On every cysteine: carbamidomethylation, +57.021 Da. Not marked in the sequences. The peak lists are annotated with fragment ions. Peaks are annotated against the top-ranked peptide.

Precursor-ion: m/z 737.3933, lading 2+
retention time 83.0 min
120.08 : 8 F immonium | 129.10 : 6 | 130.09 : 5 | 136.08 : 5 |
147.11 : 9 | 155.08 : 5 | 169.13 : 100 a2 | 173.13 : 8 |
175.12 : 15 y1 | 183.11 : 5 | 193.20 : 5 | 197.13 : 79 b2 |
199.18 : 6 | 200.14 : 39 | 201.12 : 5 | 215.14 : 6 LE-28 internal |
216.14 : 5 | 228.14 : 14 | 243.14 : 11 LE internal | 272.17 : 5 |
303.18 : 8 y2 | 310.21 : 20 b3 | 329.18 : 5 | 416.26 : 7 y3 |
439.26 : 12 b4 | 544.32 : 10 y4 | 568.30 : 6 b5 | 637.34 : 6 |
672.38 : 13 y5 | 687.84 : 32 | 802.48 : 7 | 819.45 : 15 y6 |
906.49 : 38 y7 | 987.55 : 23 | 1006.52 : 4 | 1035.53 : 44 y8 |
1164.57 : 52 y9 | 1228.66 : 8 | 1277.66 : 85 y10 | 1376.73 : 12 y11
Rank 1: PVLEESFQQLQR
Certainty: confident
Calculated monoisotopic mass: 1472.7623 Da
Explained intensity: 72%
Observed mass: 1472.772 Da

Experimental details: The biological source of the sample is Homo sapiens. The sample: material: saliva; clinical group: healthy; fraction: 5. How were the ions fragmented? By HCD.